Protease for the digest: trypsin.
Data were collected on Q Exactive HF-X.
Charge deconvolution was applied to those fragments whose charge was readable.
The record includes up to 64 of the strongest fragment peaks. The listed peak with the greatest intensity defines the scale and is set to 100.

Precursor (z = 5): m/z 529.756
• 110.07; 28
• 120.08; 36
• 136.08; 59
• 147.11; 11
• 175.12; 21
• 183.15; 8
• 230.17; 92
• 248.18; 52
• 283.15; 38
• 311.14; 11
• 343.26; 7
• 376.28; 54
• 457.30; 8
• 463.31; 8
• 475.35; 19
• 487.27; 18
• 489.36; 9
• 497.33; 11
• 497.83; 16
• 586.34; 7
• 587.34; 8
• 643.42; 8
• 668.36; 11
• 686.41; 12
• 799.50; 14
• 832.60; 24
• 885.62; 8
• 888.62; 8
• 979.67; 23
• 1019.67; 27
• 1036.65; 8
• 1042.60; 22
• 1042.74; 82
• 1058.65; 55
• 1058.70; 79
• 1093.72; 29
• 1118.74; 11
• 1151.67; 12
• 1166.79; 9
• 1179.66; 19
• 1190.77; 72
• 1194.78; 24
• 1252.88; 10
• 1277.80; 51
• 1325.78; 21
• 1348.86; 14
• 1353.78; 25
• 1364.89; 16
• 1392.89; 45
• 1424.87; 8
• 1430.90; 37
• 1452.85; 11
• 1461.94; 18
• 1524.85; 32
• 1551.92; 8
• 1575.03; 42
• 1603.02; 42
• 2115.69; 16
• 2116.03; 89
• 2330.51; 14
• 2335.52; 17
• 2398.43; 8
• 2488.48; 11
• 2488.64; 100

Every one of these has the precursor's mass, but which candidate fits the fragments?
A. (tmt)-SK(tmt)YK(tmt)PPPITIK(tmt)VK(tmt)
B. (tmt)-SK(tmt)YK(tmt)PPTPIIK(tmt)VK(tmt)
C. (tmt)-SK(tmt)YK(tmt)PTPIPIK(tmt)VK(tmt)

C

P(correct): 99%
Identified fragments: y1+ (376.28), y2+ (475.35), y3+ (832.60), y5+ (1042.74), y7+ (1252.88), b4+ (1194.78), b6+ (1392.89), b8+ (1603.02), a4+ (1166.79), a6+ (1364.89), a8+ (1575.03), Y immonium (136.08), intact tag (230.17)